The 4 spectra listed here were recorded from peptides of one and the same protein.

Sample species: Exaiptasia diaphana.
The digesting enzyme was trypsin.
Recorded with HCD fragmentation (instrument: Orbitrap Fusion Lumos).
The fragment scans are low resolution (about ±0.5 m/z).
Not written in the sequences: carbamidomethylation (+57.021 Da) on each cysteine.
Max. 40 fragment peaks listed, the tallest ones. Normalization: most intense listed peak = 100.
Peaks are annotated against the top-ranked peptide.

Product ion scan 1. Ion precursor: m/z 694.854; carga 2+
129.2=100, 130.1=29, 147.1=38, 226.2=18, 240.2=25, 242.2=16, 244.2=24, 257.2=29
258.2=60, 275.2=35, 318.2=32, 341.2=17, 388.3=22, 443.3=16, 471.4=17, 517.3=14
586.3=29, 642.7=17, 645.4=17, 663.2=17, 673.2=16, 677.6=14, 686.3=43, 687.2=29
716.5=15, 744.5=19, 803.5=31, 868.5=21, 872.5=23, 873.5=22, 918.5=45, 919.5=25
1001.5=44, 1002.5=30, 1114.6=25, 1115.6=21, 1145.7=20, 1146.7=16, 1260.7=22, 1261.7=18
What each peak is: 147.1 = y1 +K, 275.2 = y2 +Q, 388.3 = y3 +I, 517.3 = y4 +E, 645.4 = y5 +Q, 716.5 = y6 +A, 803.5 = y7 +S, 918.5 = y8 +D, 1145.7 = y10 +NL, 1260.7 = y11 +D, 244.2 = b2 +KD, 471.4 = b4 +NL, 586.3 = b5 +D, 744.5 = b7 +SA, 872.5 = b8 +Q, 1001.5 = b9 +E, 1114.6 = b10 +I, 129.2 = y1-18, 257.2 = y2-18, 258.2 = y2-17, 226.2 = b2-18, 341.2 = b3-17, 443.3 = a4, 686.3 = parent-18(2+), 919.5 = y8 13C, 1002.5 = b9 13C, 1115.6 = b10 13C, 1146.7 = y10 13C, 1261.7 = y11 13C
Proposed peptide: KDNLDSAQEIQK (prob. 99%)

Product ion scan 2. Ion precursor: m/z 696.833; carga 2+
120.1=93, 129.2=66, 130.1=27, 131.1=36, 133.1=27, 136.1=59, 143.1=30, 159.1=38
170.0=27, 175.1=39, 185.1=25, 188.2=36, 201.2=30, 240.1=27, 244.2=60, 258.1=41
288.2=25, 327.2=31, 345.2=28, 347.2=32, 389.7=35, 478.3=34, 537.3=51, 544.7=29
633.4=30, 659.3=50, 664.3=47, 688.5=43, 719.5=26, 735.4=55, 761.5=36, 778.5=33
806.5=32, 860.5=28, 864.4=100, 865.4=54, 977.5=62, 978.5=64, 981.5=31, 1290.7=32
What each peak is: 175.1 = y1 +R, 347.2 = y3 +AT, 478.3 = y4 +M, 664.3 = y5 +W, 735.4 = y6 +A, 864.4 = y7 +E, 977.5 = y8 +L, 288.2 = b3 +SAE, 131.1 = a2, 865.4 = y7 13C
Proposed peptide: SAEQLEAWMATR (prob. 99%)

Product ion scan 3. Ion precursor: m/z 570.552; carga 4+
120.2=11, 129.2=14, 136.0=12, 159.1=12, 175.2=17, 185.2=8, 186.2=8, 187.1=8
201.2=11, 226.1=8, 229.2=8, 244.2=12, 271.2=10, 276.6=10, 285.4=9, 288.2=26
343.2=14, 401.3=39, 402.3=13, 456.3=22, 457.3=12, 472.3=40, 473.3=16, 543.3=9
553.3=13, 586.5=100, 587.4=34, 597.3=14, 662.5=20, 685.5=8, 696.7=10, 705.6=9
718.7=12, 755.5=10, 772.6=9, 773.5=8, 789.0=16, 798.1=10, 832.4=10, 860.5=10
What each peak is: 175.2 = y1 +R, 288.2 = y2 +L, 401.3 = y3 +L, 201.2 = y3(2+), 472.3 = y4 +A, 586.5 = y5 +N, 685.5 = y6 +V, 772.6 = y7 +S, 244.2 = b2 +DK, 343.2 = b3 +V, 456.3 = b4 +L, 543.3 = b5 +S, 860.5 = b8 +SDD, 662.5 = b12(2+), 798.1 = b15(2+) +LAS, 271.2 = y2-17, 755.5 = y7-17, 226.1 = b2-18, 789.0 = b15-18(2+), 832.4 = a8, 136.0 = imm Y, 402.3 = y3 13C, 473.3 = y4 13C, 587.4 = y5 13C
Proposed peptide: DKVLSSDDYGKDLASVNALLR (prob. 99%)

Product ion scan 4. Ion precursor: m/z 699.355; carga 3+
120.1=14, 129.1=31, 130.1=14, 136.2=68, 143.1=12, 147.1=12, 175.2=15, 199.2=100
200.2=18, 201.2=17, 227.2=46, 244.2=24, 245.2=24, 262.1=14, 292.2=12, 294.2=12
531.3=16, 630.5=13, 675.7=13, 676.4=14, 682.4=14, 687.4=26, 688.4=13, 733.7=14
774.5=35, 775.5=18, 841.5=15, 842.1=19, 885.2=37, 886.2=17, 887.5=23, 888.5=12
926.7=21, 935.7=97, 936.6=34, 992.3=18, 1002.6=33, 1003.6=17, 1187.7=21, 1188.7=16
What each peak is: 175.2 = y1 +R, 531.3 = y4 +ENL, 630.5 = y5 +V, 687.4 = y6 +G, 774.5 = y7 +S, 887.5 = y8 +L, 1002.6 = y9 +D, 1187.7 = y11 +GK, 675.7 = y12(2+) +Y, 733.7 = y13(2+) +D, 841.5 = y15(2+) +SE, 885.2 = y16(2+) +S, 935.7 = y17(2+) +T, 992.3 = y18(2+) +L, 227.2 = b2 +LL, 199.2 = a2, 136.2 = imm Y, 688.4 = y6 13C, 775.5 = y7 13C, 888.5 = y8 13C, 1003.6 = y9 13C, 1188.7 = y11 13C
Proposed peptide: LLTSSEDYGKDLSGVENLR (prob. 99%)

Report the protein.
Spectrin alpha chain (A0A913XIN2).